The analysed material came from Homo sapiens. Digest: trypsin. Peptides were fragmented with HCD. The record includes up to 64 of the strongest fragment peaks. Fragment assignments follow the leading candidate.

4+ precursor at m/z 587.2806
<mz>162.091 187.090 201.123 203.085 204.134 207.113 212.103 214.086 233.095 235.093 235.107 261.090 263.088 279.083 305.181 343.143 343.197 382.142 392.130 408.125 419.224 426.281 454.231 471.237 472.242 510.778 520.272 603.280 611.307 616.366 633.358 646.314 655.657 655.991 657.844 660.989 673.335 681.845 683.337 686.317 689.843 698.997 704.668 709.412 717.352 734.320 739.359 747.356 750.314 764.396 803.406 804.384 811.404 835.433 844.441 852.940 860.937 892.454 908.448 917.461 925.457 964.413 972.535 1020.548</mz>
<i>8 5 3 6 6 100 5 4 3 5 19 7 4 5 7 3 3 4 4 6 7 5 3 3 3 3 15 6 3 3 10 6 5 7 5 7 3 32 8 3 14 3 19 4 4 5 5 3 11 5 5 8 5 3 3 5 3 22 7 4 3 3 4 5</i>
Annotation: 204.134: y_2+, 305.181: y_3+, 419.224: y_4+, 520.272: y_5+, 633.358: y_6+, 764.396: y_7+, 835.433: y_8+, 892.454: y_9+, 1020.548: y_10+, 510.778: y_10++, 681.845: y_13++, 739.359: y_14++, 803.406: y_15++, 852.940: y_16++, 917.461: y_17++, 655.657: y_18+++, 704.668: y_19+++, 235.107: b_2+, 382.142: b_3+, 673.335: y_13-NH3++, 908.448: y_17-H2O++, 207.113: a_2+, 203.085: int(AM), 212.103: int(PN), 233.095: int(ME-CO), 261.090: int(ME), 279.083: int(M(ox)M), 343.143: int(PNM), 343.197: int(VKD), 408.125: int(M(ox)ME), 471.237: int(PNMK), 472.242: int(EVKD), 655.991: y_18+++ M+1
Matches:
1) SFM(ox)MEVKDPNMKGAMLTNTGK 85%
2) SFMM(ox)EVKDPNMKGAMLTNTGK 10%
The site of the modification is ambiguous.
Elemental formula: C98H164N26O32S4
Error: +1.9 ppm
Backbone bonds with an ion: 16 of 20
From protein: E3 ubiquitin-protein ligase RBBP6 (RBBP6, Q7Z6E9)
Position in protein: 197-217
Organism: Homo sapiens
Precursor neutral mass: 2345.093 Da